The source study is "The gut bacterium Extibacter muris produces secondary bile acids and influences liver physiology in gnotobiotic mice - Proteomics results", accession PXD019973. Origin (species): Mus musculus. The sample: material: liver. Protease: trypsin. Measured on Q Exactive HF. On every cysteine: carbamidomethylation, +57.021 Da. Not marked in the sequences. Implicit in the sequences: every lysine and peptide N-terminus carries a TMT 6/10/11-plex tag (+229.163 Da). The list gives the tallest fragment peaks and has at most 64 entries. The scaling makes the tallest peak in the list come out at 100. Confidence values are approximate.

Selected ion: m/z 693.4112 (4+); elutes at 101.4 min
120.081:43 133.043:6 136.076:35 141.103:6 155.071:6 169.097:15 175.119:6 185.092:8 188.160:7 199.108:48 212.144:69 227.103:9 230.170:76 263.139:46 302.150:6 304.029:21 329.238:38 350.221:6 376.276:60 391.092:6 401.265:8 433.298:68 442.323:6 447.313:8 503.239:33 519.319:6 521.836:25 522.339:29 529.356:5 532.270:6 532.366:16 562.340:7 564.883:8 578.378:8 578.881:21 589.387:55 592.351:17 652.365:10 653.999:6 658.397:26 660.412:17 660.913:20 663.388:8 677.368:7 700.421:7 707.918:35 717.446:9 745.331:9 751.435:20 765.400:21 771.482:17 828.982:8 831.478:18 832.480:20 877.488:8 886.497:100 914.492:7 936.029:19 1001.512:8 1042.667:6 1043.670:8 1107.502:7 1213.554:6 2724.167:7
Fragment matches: 376.28 is y1, 433.30 is y2, 532.37 is y3, 589.39 is y4, 717.45 is y5, 329.24 is b1, 442.32 is b2, 529.36 is b3, 658.40 is b4, 771.48 is b5, 700.42 is y5-NH3, 877.49 is b12-NH3++, 230.17 is cleaved tag
Top hit: VISELNGKNIEDVIAQGVGK - 99%
PTMs: only the fixed ones | Chemical formula: C114[13C]12H215N28[15N]3O37 | Precursor error: -1.9 ppm | Residues the ladder does not order: N6-A15
Probably mixed in: GFAFVYFENVDDAK, 3+, precursor 694.03. Ions: 447.31 is y2, 562.34 is y3, 652.37 is b4, 677.37 is y4, 751.44 is b5, 914.49 is b6